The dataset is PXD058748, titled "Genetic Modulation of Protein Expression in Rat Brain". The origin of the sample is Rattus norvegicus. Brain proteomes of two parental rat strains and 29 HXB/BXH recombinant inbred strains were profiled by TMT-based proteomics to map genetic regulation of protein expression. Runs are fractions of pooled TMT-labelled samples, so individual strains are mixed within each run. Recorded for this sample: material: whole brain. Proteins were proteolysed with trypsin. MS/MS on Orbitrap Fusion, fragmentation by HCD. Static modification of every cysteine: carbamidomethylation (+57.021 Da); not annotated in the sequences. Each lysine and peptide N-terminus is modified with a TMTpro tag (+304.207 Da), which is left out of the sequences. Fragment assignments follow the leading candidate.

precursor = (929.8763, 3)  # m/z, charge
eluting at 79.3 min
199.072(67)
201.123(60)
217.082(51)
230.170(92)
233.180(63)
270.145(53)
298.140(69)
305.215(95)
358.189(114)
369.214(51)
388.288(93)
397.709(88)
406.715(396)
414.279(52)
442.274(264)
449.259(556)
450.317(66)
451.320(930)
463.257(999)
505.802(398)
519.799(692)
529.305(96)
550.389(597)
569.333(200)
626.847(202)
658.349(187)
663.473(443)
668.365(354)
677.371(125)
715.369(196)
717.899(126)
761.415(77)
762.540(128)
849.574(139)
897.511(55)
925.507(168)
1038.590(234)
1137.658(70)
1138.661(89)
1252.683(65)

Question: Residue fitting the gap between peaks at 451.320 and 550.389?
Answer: The gap equals 99.069 and corresponds to valine (V), which has a residue mass of 99.068.

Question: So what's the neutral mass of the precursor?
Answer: (m/z − 1.00728) × 3 = 2786.607 Da.

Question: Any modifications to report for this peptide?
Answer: No reportable modification.

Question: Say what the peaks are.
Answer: 451.320: y1 | 550.389: y2 | 663.473: y3 | 762.540: y4 | 849.574: y5 | 442.274: b1 | 529.305: b2 | 658.349: b3 | 715.369: b4 | 358.189: b4(2+) | 406.715: b5(2+) | 925.507: b6 | 463.257: b6(2+) | 1038.590: b7 | 519.799: b7(2+) | 1137.658: b8 | 569.333: b8(2+) | 1252.683: b9 | 626.847: b9(2+) | 677.371: b10(2+) | 397.709: b5-H2O(2+) | 668.365: b10-H2O(2+) | 717.899: b11-H2O(2+) | 761.415: b12-H2O(2+) | 414.279: a1 | 897.511: a6 | 199.072: int(SE-H2O) | 201.123: int(TV) | 217.082: int(SE) | 305.215: whole tag | 1138.661: b8+i

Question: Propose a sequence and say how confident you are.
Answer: HSEGPLIVDTVSAQSLSVLVK
Certainty: 0.99

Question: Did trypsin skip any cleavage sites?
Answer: No, none.

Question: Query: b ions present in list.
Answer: b1, b2, b3, b4, b5, b6, b7, b8, b9 and b10.